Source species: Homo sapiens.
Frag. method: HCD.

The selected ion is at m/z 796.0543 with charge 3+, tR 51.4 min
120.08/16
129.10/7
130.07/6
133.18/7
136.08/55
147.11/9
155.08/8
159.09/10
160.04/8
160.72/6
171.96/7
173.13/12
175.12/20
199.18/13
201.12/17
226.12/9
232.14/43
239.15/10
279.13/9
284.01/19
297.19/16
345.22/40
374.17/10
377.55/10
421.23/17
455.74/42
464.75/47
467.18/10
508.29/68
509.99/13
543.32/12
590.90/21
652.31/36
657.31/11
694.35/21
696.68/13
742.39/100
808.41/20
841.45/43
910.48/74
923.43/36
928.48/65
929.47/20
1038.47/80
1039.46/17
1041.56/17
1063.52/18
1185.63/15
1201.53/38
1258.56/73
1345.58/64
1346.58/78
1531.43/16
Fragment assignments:
b6: 742.39
y8: 1038.47
y11 isotope: 1346.58
b8-H2O: 910.48
y10: 1258.56
y4: 508.29
b8: 928.48
y11: 1345.58
imm. Y: 136.08
b8++: 464.75
b7: 841.45
y2: 232.14
b8-H2O++: 455.74
y3: 345.22
y9: 1201.53
y7: 923.43
y6: 808.41
y1: 175.12
b9: 1041.56
b7++: 421.23
int(SI): 201.12
b2-NH3++: 120.08
b11: 1185.63
int(SI-CO): 173.13
imm. W: 159.09
b2-NH3: 239.15
Putative peptide: VRYPPEVSISGYDDNWYLGR
Match confidence: very high
Modified residues: none; Formula: C109H156N28O33; Monoisotopic mass: 2385.1390 Da; Precursor mass error: +0.9 ppm; From protein: Nectin-2 (NECTIN2, Q92692); Precursor neutral mass: 2385.141 Da